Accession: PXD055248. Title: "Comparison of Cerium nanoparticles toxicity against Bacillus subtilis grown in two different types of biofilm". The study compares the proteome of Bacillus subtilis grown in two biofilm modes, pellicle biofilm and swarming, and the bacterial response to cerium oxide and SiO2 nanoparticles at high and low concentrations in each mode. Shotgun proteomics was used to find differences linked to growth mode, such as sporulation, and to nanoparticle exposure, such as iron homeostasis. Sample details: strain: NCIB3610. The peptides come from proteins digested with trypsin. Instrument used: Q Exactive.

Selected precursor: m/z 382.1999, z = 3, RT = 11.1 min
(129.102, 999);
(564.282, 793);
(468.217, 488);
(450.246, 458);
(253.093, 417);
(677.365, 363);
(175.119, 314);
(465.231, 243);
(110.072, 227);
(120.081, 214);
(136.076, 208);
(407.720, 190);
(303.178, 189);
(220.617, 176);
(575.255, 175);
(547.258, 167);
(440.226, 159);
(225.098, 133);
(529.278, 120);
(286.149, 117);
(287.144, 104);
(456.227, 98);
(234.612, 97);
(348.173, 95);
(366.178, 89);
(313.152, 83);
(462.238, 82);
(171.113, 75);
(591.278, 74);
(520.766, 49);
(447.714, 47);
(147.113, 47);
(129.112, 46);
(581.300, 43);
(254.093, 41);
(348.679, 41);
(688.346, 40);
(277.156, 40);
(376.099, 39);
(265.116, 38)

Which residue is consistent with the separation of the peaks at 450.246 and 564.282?
The gap equals 114.036 and corresponds to asparagine (N), which has a residue mass of 114.043.

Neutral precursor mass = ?
Neutral mass: 1143.578 Da; formula: (m/z − 1.00728) × 3.

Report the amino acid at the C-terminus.
Arginine, i.e. R.

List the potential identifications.
1. SKDHLNFQR (confidence 99%)

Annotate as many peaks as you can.
175.12 y1
303.18 y2
450.25 y3
564.28 y4
677.37 y5
407.72 y6++
465.23 y7++
529.28 y8++
468.22 b4
234.61 b4++
581.30 b5
348.17 b6++
286.15 y2-NH3
547.26 y4-NH3
456.23 y7-H2O++
520.77 y8-NH3++
313.15 b3-H2O
225.10 int(DH-CO)
253.09 int(DH)
366.18 int(DHL)
110.07 immonium H
120.08 immonium F
129.11 immonium R

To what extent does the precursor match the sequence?
m/z calculated: 382.2001. Resulting error: -0.6 ppm.

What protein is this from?
Uncharacterized protein YrkC (yrkC, P54430), residues 124 to 132.